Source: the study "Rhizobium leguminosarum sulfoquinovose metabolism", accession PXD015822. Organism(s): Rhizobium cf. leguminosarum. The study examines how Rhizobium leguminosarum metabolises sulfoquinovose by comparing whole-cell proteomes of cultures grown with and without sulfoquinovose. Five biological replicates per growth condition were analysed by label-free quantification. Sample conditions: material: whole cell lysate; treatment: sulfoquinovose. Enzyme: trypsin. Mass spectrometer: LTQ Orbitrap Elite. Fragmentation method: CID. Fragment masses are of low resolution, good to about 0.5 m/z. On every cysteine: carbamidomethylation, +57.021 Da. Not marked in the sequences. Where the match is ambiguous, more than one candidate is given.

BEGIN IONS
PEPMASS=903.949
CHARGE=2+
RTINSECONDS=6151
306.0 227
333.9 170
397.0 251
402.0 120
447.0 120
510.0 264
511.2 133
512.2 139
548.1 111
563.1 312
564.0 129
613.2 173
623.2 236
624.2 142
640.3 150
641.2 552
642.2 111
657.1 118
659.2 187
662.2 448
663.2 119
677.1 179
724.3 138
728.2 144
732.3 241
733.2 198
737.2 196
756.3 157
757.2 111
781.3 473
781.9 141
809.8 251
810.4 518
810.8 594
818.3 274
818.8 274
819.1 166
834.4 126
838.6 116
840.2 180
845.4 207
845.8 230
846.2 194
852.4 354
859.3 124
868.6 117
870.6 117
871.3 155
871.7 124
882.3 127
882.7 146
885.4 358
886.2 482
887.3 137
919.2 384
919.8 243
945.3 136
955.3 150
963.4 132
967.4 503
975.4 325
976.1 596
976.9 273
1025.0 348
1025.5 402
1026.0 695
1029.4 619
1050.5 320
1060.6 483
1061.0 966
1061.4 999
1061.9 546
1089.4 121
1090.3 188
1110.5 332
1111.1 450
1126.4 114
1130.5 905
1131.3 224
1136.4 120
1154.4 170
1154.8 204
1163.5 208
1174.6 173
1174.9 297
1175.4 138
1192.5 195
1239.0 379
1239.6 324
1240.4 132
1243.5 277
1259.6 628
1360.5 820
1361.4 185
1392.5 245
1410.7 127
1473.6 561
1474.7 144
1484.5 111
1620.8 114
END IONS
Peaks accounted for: 306.0 a2 | 333.9 b2 | 397.0 y3 | 447.0 b3 | 510.0 y4 | 548.1 b4 | 623.2 y5 | 659.2 b5-H2O | 677.1 b5 | 724.3 y6 | 781.3 y7 | 810.8 y14 2+ | 834.4 y8-H2O | 840.2 b6 | 852.4 y8 | 955.3 b7 | 967.4 y9 | 1130.5 y10 | 1259.6 y11 | 1360.5 y12 | 1361.4 y12 M+1 | 1392.5 b12-H2O | 1410.7 b12 | 1473.6 y13 | 1474.7 y13 M+1 | 1620.8 y14
Assignment: WFLTEYDAGTLLSYK
Probability correct: 99%
Mods: none
Calculated mass: 1805.8876 Da
Observed mass: 1805.883 Da
Residues the ladder does not order: S13-K15